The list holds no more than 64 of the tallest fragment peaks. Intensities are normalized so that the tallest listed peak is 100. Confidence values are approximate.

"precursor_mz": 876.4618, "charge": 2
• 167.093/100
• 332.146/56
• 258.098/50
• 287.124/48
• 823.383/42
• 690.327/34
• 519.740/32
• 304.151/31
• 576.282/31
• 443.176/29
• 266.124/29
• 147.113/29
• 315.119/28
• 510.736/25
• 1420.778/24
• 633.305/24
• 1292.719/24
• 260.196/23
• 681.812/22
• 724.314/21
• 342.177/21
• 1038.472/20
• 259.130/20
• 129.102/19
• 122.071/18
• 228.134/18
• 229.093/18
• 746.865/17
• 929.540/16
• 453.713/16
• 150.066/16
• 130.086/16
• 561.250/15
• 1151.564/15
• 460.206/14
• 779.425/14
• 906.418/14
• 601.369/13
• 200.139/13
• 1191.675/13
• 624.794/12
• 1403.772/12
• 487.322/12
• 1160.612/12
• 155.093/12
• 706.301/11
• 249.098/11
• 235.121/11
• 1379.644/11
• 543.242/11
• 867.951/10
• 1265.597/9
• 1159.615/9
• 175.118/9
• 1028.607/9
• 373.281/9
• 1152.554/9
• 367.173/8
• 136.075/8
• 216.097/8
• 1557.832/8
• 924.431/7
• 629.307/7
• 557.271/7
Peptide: H(+57.02)HQTYVTNLNNLIK [more likely than not]; or (+57.02)-HHQTYVTNLNNLIK [less likely]
Source protein: Superoxide dismutase [Fe] (sodB, P0AGD5)
Protein's organism: Escherichia coli
Peak identities for the first candidate: a1 (167.093) | b2 (332.146) | b6 (823.383) | b11++ (690.327) | b8++ (519.740) | a2 (304.151) | b9++ (576.282) | b3-NH3 (443.176) | internal HQ (266.124) | y1 (147.113) | b8-H2O++ (510.736) | y12 (1420.778) | b10++ (633.305) | y11 (1292.719) | y2 (260.196) | b11-NH3++ (681.812) | b5 (724.314) | internal NLN (342.177) | b8 (1038.472) | y1-H2O (129.102) | internal NL (228.134) | internal NN (229.093) | b12++ (746.865) | y8 (929.540) | b7-H2O++ (453.713) | y1-NH3 (130.086) | b4 (561.250) | b9 (1151.564) | b3 (460.206) | y13++ (779.425) | b7-H2O (906.418) | y5 (601.369) | internal NL-CO (200.139) | y10 (1191.675) | b10-NH3++ (624.794) | y4 (487.322) | b5-H2O (706.301) | b11 (1379.644) | b4-H2O (543.242) | prec-NH3++ (867.951) | b10 (1265.597) | y9 (1028.607) | y3 (373.281) | internal HQT (367.173) | imm. Y (136.075) | internal TN (216.097) | y13 (1557.832) | b7 (924.431)

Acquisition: Organism(s): Escherichia coli. Protease used: trypsin. Acquired on Q Exactive with HCD.